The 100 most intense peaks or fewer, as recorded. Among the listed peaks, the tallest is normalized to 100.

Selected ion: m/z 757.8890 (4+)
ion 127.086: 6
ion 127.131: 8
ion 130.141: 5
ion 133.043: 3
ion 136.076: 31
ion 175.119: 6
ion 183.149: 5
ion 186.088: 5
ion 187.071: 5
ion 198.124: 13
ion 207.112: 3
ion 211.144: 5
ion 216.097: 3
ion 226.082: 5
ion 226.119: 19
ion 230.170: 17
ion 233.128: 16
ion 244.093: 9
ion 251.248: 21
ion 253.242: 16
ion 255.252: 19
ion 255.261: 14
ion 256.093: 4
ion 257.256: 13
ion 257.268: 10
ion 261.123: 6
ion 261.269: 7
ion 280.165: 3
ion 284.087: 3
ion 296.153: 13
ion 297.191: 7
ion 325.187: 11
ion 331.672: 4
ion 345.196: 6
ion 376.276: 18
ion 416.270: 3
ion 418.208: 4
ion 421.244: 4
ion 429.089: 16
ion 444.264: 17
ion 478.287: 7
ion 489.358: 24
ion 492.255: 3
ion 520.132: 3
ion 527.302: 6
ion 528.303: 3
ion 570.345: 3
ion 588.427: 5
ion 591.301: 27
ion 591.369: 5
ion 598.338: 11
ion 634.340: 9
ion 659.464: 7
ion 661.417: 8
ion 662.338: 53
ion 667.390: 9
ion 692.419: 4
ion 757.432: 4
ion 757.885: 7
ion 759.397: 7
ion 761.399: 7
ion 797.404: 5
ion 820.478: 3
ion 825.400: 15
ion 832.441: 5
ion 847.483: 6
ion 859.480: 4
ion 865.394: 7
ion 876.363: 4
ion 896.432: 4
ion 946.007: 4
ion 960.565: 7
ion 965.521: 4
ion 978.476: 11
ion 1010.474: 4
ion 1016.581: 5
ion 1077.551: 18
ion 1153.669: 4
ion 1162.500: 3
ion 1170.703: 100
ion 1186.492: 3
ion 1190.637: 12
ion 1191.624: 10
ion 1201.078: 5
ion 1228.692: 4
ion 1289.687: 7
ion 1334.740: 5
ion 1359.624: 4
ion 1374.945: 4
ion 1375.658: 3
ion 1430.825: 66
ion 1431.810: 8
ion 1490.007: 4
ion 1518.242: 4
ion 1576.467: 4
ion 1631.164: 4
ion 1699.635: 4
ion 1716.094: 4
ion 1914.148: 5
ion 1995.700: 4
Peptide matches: {"[+229.1629]-DVM[+15.9949]AYANEGDSSLPYPIIADEK[+229.1629]R": "99%"}
Modifications: a TMT 6/10/11-plex tag on the N-terminus, oxidation on M3 and a TMT 6/10/11-plex tag on K22
Elemental formula: C127[13C]8H212N30[15N]2O44S
Precursor mass error: +0.1 ppm
Share of listed intensity explained: 47%
Bonds covered: 15 of 22
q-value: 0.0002
Neutral mass: 3027.527 Da
Order taken from the database: E8-D10, S11-L13, P16-I17, A19-D20, E21-K22
Fragment ions: [(127.131, "reporter"), (130.141, "reporter"), (136.076, "imm. Y"), (175.119, "y1"), (230.170, "whole tag"), (345.196, "b1"), (416.270, "a2"), (444.264, "b2"), (527.302, "b3-64"), (528.303, "b3-64 13C"), (591.301, "b3"), (598.338, "b4-64"), (634.340, "a4"), (661.417, "y3"), (662.338, "b4"), (667.390, "y9^2"), (757.885, "precursor^4"), (761.399, "b5-64"), (797.404, "a5"), (825.400, "b5"), (832.441, "b6-64"), (847.483, "y5"), (859.480, "y13^2"), (896.432, "b6"), (960.565, "y6"), (1010.474, "b7"), (1153.669, "y8-17"), (1170.703, "y8"), (1430.825, "y10")]
Likely also present: [+229.1629]-FTITAGSGEGADDC[+57.0215]AVLK[+229.1629], 3+, precursor 757.40. Ions: y1 376.276, b2 478.287, y2 489.358, y3 588.427, b3 591.369, y4 659.464, b4 692.419, b6 820.478

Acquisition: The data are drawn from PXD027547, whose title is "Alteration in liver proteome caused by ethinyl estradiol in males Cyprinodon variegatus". organism=Cyprinodon variegatus. Sample details: run type: fraction series; material: liver; sex: male; TMT mix: 5 ethinyl estradiol 100 ng/L pools and 5 solvent control (DMSO) pools; time: 7 days exposure. Proteins were subjected to digestion with trypsin. The instrument used was LTQ Orbitrap Elite.